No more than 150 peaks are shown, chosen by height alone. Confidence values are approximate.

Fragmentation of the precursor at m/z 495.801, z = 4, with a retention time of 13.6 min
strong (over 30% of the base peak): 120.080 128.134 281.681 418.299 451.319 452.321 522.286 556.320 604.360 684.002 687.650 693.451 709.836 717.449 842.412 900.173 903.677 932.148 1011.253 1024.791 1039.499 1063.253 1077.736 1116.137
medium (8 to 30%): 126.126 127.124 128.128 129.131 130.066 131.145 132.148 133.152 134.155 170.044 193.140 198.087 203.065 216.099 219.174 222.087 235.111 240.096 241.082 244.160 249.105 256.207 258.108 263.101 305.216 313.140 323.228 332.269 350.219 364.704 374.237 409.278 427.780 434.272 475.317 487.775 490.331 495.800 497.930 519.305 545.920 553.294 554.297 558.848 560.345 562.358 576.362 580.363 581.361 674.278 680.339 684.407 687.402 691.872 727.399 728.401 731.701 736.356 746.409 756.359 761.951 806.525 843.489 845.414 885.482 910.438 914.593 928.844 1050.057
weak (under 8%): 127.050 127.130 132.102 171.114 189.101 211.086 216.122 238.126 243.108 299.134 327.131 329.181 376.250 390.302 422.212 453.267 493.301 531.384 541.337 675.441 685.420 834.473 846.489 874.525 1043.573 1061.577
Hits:
  [TMTpro]-IGELEQSLLLEK[TMTpro]	99%
Chemical formula: C77[13C]14H156N16[15N]4O27 | Monoisotopic mass: 1979.1800 Da | Source protein: CAP-Gly domain-containing linker protein 2 (CLIP2, Q9UDT6) | Location: 470-481 | Species: Homo sapiens | Measured neutral mass: 1979.175 Da | Order taken from the database: Q6-S7
Peak labels: 126.13 -> reporter | 127.12 -> reporter | 127.13 -> reporter | 128.13 -> reporter | 128.13 -> reporter | 129.13 -> reporter | 131.15 -> reporter | 132.15 -> reporter | 133.15 -> reporter | 134.16 -> reporter | 281.68 -> y2-H2O++ | 305.22 -> cleaved tag | 390.30 -> a1+ | 418.30 -> b1+ | 451.32 -> y1+ | 452.32 -> y1+ iso1 | 475.32 -> b2+ | 495.80 -> precursor++++ | 558.85 -> y7-H2O++ | 562.36 -> y2-H2O+ | 576.36 -> a3+ | 580.36 -> y2+ | 604.36 -> b3+ | 675.44 -> y3-H2O+ | 693.45 -> y3+ | 717.45 -> b4+ | 806.53 -> y4+ | 846.49 -> b5+ | 1043.57 -> b7-H2O+ | 1061.58 -> b7+

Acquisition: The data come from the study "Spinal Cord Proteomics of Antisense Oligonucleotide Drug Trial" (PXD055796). This sample is of Homo sapiens origin. Experimental condition: run type: fraction series; material: spinal cord tissue; extract: high-pH reversed-phase peptide fraction; fraction: 87. Protease for the digest: trypsin. MS/MS on Orbitrap Astral, fragmentation by HCD.